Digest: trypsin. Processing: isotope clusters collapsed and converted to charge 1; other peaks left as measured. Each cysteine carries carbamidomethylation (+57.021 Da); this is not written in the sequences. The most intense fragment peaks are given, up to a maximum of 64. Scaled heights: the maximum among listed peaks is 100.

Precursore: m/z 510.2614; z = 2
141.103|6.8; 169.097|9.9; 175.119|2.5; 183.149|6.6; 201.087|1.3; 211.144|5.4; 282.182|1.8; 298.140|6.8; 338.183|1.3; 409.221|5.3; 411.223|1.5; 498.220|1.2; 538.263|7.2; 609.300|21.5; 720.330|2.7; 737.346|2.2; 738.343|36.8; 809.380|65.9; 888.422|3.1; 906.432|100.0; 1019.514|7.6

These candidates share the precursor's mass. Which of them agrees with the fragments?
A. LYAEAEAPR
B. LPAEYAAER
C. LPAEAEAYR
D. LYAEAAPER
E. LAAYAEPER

C.

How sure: 99%
Matched peaks:
mz,ion
141.103,int PA-CO
169.097,int PA
175.119,y1
183.149,a2
201.087,int AE
211.144,b2
282.182,b3
298.140,int PAE
338.183,y2
409.221,y3
411.223,b4
498.220,int PAEAE
538.263,y4
609.300,y5
720.330,y6-H2O
738.343,y6
809.380,y7
888.422,y8-H2O
906.432,y8
1019.514,precursor